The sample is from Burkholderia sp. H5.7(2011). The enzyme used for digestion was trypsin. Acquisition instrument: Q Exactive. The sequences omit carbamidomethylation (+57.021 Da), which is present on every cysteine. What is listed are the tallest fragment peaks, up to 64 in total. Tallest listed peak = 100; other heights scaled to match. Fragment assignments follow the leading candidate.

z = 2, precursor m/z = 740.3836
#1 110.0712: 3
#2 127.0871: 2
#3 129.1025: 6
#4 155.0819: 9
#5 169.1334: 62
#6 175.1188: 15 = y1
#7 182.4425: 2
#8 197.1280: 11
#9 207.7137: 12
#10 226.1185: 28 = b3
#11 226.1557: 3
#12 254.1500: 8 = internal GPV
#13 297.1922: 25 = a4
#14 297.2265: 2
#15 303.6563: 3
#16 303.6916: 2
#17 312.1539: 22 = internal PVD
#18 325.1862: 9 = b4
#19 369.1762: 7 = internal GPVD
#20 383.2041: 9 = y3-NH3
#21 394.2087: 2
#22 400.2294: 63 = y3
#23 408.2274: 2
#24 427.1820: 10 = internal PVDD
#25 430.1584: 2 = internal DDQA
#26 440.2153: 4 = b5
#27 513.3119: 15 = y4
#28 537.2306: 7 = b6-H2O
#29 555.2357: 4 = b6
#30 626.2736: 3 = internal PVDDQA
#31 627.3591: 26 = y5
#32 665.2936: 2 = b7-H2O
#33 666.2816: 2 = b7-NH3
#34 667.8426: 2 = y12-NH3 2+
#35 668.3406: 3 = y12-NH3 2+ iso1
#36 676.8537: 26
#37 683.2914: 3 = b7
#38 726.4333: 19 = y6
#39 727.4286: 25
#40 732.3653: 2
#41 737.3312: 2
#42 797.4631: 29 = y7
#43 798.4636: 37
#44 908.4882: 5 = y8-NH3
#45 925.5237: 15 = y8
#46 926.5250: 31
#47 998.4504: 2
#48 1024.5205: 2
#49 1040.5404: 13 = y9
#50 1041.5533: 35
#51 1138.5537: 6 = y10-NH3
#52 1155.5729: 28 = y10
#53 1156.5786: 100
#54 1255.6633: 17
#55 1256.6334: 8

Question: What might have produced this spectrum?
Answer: AGPVDDQAVNLPQR, almost certain

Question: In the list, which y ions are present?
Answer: y1, y3, y4, y5, y6, y7, y8, y9 and y10.

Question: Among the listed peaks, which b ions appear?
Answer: b3, b4, b5, b6 and b7.

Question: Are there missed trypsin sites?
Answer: It has none.

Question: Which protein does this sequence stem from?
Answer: Phenylalanine--tRNA ligase beta subunit (pheT, A0AAU8UDD3, Burkholderia ubonensis), residues 394 to 407 (other genes whose proteins hold it: 1).